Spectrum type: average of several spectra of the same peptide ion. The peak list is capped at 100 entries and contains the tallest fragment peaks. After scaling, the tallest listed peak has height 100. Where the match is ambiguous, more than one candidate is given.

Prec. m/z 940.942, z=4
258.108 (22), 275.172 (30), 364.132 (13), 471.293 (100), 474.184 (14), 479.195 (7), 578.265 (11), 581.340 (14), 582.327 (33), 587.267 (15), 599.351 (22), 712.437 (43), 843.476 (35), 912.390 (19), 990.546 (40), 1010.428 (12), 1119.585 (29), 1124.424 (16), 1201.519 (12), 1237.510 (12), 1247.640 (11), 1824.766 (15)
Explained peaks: 275.172: y3 | 471.293: y5 | 599.351: y6 | 712.437: y7 | 843.476: y8 | 990.546: y9 | 1119.585: y10 | 1247.640: y11 | 479.195: b4 | 578.265: b5 | 582.327: y6-NH3 | 364.132: b3-H2O | 258.108: int(QE) | 474.184: int(PMMN) | 587.267: int(PMMNI)
Proposed peptide: YSMPVPMMNIIN[+0.9840]GGEHADNNVDIQEFMIQPVGAK (confidence 55%) or YSMPVPMMNIINGGEHADNN[+0.9840]VDIQEFMIQPVGAK (confidence 10%) or YSMPVPMMNIINGGEHADN[+0.9840]NVDIQEFMIQPVGAK (confidence 10%) or YSMPVPMMN[+0.9840]IINGGEHADNNVDIQEFMIQPVGAK (confidence 10%)
Localization is not certain.
From protein: Enolase (eno, P0A6P9) | Species: Escherichia coli

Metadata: Organism of origin: Escherichia coli. Fragmentation mode: HCD.